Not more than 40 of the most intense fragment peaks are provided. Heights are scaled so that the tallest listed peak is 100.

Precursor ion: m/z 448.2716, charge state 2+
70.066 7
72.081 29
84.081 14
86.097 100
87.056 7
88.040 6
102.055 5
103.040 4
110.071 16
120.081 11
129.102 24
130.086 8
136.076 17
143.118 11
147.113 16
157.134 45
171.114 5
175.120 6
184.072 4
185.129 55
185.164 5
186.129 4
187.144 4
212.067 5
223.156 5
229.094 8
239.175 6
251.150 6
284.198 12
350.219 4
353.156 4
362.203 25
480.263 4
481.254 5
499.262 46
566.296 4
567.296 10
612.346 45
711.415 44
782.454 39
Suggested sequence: IAVLHGGTK - 0.99
Molecular formula: C40H70N12O11
Calculated mass: 894.5287 Da
Mass error: -0.1 ppm
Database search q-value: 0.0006
Protein: Endoplasmic reticulum transmembrane helix translocase (SPF1, P39986)
Location: 336-344
Species: Saccharomyces cerevisiae
Order taken from the database: G6-T8
Peak labels:
147.113  y1
362.203  y4
499.262  y5
612.346  y6
711.415  y7
782.454  y8
185.129  b2
284.198  b3
129.102  y1-H2O
130.086  y1-NH3
481.254  y5-H2O
157.134  a2
143.118  internal AV-CO
171.114  internal AV
223.156  internal LH-CO
251.150  internal LH
350.219  internal VLH
353.156  internal HGGT
72.081  V immonium
84.081  K-NH3 immonium
86.097  L/I immonium
110.071  H immonium

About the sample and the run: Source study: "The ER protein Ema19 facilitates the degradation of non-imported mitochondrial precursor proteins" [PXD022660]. Species listed for the study: Chlamydomonas reinhardtii and Saccharomyces cerevisiae. Sample details: material: cell lysate; medium: full medium with 2% glucose; extract: GFP-Trap co-immunoprecipitation, on-bead tryptic digest. Peptides were produced with trypsin as the protease. For these measurements the instrument was Q Exactive HF. Charge deconvolution was applied to those fragments whose charge was readable.